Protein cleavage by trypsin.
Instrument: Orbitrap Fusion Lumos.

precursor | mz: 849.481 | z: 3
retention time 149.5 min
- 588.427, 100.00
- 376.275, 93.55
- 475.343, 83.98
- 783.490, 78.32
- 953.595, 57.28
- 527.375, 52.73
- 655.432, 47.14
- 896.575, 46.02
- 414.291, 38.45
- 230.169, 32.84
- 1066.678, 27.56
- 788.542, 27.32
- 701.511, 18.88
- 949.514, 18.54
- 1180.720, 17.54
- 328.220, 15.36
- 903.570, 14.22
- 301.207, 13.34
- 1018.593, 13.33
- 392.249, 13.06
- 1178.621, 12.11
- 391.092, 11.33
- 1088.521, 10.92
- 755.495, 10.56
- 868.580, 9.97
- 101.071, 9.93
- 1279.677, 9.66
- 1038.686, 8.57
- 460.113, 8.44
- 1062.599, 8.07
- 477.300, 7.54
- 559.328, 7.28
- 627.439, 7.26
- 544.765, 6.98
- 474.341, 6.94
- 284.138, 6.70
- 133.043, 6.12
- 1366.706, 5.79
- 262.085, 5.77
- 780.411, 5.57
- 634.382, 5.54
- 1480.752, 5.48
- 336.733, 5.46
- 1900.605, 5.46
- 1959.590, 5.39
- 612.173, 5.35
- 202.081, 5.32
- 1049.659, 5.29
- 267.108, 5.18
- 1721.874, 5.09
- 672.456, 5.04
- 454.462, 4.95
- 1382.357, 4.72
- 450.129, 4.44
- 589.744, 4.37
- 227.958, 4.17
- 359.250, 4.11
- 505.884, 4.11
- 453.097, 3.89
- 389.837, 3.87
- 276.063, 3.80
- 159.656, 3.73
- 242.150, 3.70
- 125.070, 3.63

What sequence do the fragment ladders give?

At charge 3+, a precursor m/z of 849.481 gives a neutral mass of 2545.421 Da.

y ladder as read from the C-terminus, with water plus a proton (19.018) as the base:
y1 376.275: +357.257 = K(+229.16)
y2 475.343: +99.068 = V
y3 588.427: +113.084 = L/I
y4 701.511: +113.084 = L/I
y5 788.542: +87.031 = S
y6 903.570: +115.028 = D
y7 1018.593: +115.023 = D
y8 1178.621: +160.028 = C(+57.02)
y9 1279.677: +101.056 = T
y10 1366.706: +87.029 = S
y11 1480.752: +114.046 = N
From the final y ion to the full peptide (MH+): 1065.68 = an unread stretch

Reading from the N-terminal end, the b series starts at a proton (1.007):
b1 301.207: +300.200 = A with the terminal +229.16
b2 414.291: +113.084 = L/I
b3 527.375: +113.084 = L/I
b4 655.432: +128.057 = Q
b5 783.490: +128.058 = Q
b6 896.575: +113.085 = L/I
b7 953.595: +57.020 = G
b8 1066.678: +113.083 = L/I
b9 1180.720: +114.042 = N

Assigned peptide (tmt)-AILQQLGLNSTC(cam)DDSILVK(tmt), theoretical mass 2545.419 Da. Note that the steps do not separate L from I.

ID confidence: 99%
Assigned peaks:
| m/z | ion |
|---|---|
| 101.071 | imm. Q |
| 133.043 | imm. C(cam) |
| 202.081 | internal NS |
| 230.169 | intact tag |
| 242.150 | internal LQ |
| 262.085 | internal TC(cam) |
| 276.063 | internal C(cam)D |
| 301.207 | b1 |
| 359.250 | y1-NH3 |
| 376.275 | y1 |
| 391.092 | internal C(cam)DD |
| 414.291 | b2 |
| 475.343 | y2 |
| 527.375 | b3 |
| 588.427 | y3 |
| 627.439 | a4 |
| 655.432 | b4 |
| 701.511 | y4 |
| 755.495 | a5 |
| 783.490 | b5 |
| 788.542 | y5 |
| 868.580 | a6 |
| 896.575 | b6 |
| 903.570 | y6 |
| 953.595 | b7 |
| 1018.593 | y7 |
| 1038.686 | a8 |
| 1049.659 | b8-NH3 |
| 1066.678 | b8 |
| 1178.621 | y8 |
| 1180.720 | b9 |
| 1279.677 | y9 |
| 1366.706 | y10 |
| 1480.752 | y11 |